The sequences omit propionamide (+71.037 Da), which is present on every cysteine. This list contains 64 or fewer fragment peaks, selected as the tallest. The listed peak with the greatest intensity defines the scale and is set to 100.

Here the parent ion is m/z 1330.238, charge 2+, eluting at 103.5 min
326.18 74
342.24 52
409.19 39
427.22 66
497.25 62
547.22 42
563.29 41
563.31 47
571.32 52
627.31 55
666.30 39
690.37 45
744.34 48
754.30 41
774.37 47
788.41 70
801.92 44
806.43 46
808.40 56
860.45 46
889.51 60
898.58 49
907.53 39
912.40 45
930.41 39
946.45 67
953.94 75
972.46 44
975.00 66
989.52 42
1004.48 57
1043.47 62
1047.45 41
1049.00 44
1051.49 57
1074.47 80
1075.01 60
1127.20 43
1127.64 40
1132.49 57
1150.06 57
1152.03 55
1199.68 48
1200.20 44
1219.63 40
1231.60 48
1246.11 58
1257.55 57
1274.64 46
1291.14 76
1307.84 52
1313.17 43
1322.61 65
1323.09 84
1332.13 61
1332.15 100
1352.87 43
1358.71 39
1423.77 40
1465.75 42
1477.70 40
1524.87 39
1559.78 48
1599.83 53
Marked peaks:
- 1307.84: y(13)
- 1199.68: y(23)++
- 409.19: b(3)
- 690.37: b(6)
- 989.52: b(9)
- 1465.75: b(13)
- 342.24: y(3)-NH3
Interpretation: NFFPIAGLEFSELPVTSPLGIAVIK
Probability: 90%
Modified residues: none
Chemical formula: C128H199N27O34
Calculated mass: 2658.4673 Da
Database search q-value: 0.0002
Source protein: DmX-like protein 2 (DMXL2, Q8TDJ6)
Order not fixed by the main ion series: N1-F2, P4-A6, G7-E9, F10-E12, P14-K25

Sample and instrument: The origin of the sample is Homo sapiens. Recorded for this sample: material: cerebral cortex; clinical group: Alzheimer disease; extract: sarkosyl-insoluble fraction. Protease for the digest: trypsin. What were the spectra measured on? timsTOF Pro.